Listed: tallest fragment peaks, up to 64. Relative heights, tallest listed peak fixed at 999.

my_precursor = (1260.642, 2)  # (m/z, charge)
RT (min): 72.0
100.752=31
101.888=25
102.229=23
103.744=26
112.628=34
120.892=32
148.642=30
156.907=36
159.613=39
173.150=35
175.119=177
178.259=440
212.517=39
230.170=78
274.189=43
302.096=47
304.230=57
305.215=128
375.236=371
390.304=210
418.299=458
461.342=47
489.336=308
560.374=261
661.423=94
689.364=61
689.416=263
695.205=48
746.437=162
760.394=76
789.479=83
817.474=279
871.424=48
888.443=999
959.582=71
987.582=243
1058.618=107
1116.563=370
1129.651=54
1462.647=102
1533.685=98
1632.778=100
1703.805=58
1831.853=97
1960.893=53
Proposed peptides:
1. [TMTpro]-LAAEGAAVAAC[Carbamidomethyl]DLDGAAAQDTVR	99%
Molecular formula: C98[13C]7H175N29[15N]2O38S | Theoretical neutral mass: 2519.2611 Da | Bond coverage: 17 of 22 | Measured neutral mass: 2519.269 Da
Assigned peaks: 175.119: y1, 274.189: y2, 305.215: intact tag, 375.236: y3, 390.304: a1, 418.299: b1, 461.342: a2, 489.336: b2, 560.374: b3, 661.423: a4, 689.364: y6, 689.416: b4, 746.437: b5, 760.394: y7, 789.479: a6, 817.474: b6, 871.424: y9-NH3, 888.443: y9, 959.582: a8, 987.582: b8, 1058.618: b9, 1116.563: y11, 1129.651: b10, 1462.647: y14, 1533.685: y15, 1632.778: y16, 1703.805: y17, 1831.853: y19, 1960.893: y20

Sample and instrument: The sample was taken from Mus musculus. Sample conditions: material: heart. Enzyme: trypsin. Spectra were acquired by HCD fragmentation; the instrument was Orbitrap Fusion Lumos.